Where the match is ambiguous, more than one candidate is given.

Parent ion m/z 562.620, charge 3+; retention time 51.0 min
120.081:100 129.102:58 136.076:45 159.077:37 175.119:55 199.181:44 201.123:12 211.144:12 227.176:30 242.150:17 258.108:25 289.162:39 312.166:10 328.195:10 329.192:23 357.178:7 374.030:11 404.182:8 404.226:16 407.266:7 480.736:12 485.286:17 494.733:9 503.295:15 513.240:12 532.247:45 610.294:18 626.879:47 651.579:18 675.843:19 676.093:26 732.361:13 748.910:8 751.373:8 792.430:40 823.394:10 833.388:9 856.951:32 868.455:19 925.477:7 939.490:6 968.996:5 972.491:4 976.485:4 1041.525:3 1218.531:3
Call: LLLQDQENSLQDNR (near certain, 99%)
PTMs: none; Formula: C69H116N22O27; Intensity explained: 25%; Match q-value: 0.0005; Protein's organism: Mus musculus; Measured neutral mass: 1684.838 Da
Peaks accounted for:
| m/z | ion |
|---|---|
| 175.119 | y(1) |
| 532.247 | y(4) |
| 199.181 | a(2) |
| 289.162 | y(2) |
| 227.176 | b(2) |
| 732.361 | y(6) |
| 404.182 | y(3) |
| 357.178 | int LQD |
| 1041.525 | b(9) |
| 1218.531 | y(10) |

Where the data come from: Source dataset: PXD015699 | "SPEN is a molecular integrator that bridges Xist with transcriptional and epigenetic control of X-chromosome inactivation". organism=Mus musculus. Enzyme: trypsin. Instrument used: Q Exactive HF-X. Fragmentation used: HCD.